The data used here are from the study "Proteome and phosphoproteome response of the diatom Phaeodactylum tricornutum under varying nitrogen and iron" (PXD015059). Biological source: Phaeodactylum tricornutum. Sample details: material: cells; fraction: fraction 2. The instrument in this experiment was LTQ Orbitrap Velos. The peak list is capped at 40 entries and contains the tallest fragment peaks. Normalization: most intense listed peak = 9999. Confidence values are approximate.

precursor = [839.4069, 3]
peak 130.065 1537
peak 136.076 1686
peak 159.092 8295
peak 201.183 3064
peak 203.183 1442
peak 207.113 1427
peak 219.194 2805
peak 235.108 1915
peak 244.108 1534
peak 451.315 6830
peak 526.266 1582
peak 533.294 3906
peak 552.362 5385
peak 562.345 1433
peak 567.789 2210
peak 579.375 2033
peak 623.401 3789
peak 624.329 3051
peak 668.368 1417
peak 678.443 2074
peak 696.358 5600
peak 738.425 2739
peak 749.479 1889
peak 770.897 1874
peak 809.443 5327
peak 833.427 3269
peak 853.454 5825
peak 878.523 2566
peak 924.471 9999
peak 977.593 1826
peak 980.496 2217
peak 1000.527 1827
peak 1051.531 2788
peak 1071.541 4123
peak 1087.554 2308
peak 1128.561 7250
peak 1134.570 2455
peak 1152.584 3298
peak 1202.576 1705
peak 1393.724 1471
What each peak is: 451.315: y(1) +K[+304.2054], 552.362: y(2) +T, 623.401: y(3) +A, 738.425: y(4) +D, 853.454: y(5) +D, 1000.527: y(6) +F, 1087.554: y(7) +S, 1202.576: y(8) +D, 533.294: b(2) +[+304.2054]-NN, 696.358: b(3) +Y, 809.443: b(4) +I, 924.471: b(5) +D, 1071.541: b(6) +F, 1128.561: b(7) +G, 668.368: a(3), 207.113: SF-CO internal, 235.108: SF internal, 244.108: GW internal, 136.076: imm(Y), 159.092: imm(W)
Putative peptide: [+304.2054]-NNYIDFGWDSFDDATK[+304.2054]
Chance of being right: 0.99
Could also be: none
Theoretical neutral mass: 2515.2117 Da
Precursor error: -5.1 ppm
Explained intensity: 65%
Bond coverage: 14 of 15
Order not shown by the fragments: N1-N2